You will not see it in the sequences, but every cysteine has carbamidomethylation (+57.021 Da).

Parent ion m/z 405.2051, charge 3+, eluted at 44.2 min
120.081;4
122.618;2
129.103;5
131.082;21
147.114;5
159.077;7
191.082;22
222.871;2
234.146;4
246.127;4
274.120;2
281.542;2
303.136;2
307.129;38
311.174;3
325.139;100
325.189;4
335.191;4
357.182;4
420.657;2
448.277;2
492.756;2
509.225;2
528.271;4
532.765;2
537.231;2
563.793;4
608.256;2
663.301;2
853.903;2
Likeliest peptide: SAADGLASAITSK + a sodium ion in place of a proton (+21.982 Da) (site open) (90%)
Organism: Aspergillus oryzae
Peak annotations:
129.103 → y1-H2O
131.082 → a2
147.114 → y1
159.077 → b2
234.146 → y2
335.191 → y3
448.277 → y4
492.756 → y10++
528.271 → y11++
537.231 → b6
563.793 → y12++
608.256 → b7

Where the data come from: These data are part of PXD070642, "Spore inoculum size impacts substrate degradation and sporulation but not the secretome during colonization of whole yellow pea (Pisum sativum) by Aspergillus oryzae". Species in the dataset: Lathyrus oleraceus and Aspergillus oryzae RIB40. The sample: material: aqueous extract of colonized pea; time: 7 days; medium: whole yellow pea (solid-state fermentation). The proteins underwent trypsin digestion. The peptides were measured on Orbitrap Exploris 480.